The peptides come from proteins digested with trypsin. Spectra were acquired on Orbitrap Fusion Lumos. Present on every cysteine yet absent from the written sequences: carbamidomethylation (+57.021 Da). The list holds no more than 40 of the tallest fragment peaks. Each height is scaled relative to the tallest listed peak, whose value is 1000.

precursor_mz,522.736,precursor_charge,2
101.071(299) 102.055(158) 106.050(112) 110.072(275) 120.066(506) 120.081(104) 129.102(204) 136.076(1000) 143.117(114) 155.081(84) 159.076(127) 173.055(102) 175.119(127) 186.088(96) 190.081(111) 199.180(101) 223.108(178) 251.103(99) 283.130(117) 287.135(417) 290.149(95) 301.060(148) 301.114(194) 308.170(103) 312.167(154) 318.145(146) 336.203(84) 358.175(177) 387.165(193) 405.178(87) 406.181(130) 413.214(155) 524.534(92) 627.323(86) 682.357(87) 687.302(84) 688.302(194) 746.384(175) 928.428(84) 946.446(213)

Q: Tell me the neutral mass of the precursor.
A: Mass (neutral) 1043.457 Da, computed as (m/z − 1.00728) × 2.

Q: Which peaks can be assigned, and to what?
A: 101.071 imm. Q, 102.055 y1-H2O+, 120.066 y1+, 136.076 imm. Y, 159.076 b2+, 283.130 y2+, 287.135 b3+, 318.145 int PGY, 358.175 b4+, 405.178 int PGYS, 687.302 y6+

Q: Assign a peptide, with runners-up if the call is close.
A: TGQAPGYSYT
Conf.: 0.99
Not ruled out: -

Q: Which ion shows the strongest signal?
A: At m/z 136.076 the ion is imm. Y, which denotes the immonium ion of tyrosine.

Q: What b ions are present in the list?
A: b2, b3 and b4.

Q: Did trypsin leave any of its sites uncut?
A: None were missed.

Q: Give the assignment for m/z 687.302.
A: Assignment for m/z 687.302: y6+, i.e. the last 6 residues (PGYSYT), charge 1+.